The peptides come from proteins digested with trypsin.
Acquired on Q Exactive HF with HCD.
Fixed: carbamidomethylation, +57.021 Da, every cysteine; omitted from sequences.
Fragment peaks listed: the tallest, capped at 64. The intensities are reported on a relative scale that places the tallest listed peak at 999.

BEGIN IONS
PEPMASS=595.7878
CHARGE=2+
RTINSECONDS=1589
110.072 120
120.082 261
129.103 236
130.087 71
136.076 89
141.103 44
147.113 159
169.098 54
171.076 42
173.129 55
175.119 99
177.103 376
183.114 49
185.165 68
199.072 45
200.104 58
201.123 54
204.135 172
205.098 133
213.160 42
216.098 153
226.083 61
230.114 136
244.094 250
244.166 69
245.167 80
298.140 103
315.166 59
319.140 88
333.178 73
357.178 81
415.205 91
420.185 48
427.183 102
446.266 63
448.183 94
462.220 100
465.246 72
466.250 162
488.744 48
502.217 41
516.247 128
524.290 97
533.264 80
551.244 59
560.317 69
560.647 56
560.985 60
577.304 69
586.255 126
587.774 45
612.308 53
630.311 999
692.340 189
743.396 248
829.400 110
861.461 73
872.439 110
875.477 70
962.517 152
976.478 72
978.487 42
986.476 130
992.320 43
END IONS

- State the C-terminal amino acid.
  That is lysine (K).

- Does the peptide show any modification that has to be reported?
  Negative.

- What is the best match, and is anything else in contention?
  GFNELPAEEGK (confident, 99%)

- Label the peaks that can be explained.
  - imm. F, 120.08
- y1-H2O, 129.10
- y1-NH3, 130.09
- PA-CO internal, 141.10
- y1, 147.11
- PA internal, 169.10
- a2, 177.10
- y2, 204.14
- b2, 205.10
- NE-CO internal, 216.10
- NE-H2O internal, 226.08
- NE internal, 244.09
- PAE internal, 298.14
- y3-H2O, 315.17
- b3, 319.14
- y3, 333.18
- NEL internal, 357.18
- PAEE internal, 427.18
- b4, 448.18
- y4, 462.22
- y6, 630.31
- y7, 743.40
- y8, 872.44
- y9, 986.48